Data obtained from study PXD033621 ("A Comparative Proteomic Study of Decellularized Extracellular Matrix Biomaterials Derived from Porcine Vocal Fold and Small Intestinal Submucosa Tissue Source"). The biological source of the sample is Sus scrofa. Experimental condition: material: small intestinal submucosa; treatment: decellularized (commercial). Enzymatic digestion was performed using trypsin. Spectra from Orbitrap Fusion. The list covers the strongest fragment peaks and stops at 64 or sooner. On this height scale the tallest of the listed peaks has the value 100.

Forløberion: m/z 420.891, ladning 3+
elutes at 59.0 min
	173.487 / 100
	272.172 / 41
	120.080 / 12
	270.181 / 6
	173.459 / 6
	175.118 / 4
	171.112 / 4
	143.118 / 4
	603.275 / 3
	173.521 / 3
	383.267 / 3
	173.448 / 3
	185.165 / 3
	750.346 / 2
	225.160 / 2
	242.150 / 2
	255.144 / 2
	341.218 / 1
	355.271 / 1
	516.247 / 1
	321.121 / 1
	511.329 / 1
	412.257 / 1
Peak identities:
* 175.12 = y1 +R
* 272.17 = y2 +P
* 516.25 = y4 +ED
* 603.28 = y5 +S
* 750.35 = y6 +F
* 171.11 = b2 +VA
* 270.18 = b3 +V
* 383.27 = b4 +I
* 511.33 = b5 +Q
* 255.14 = y2-NH3
* 143.12 = a2
* 355.27 = a4
* 242.15 = int(IQ)
* 341.22 = int(VIQ)
* 412.26 = int(AVIQ)
* 120.08 = Imm-F
Candidate sequences:
1. VAVIQFSEDPR (confidence 0.99)
Monoisotopic mass: 1259.6510 Da
Explained intensity: 43%
Backbone bonds with an ion: 8 of 10
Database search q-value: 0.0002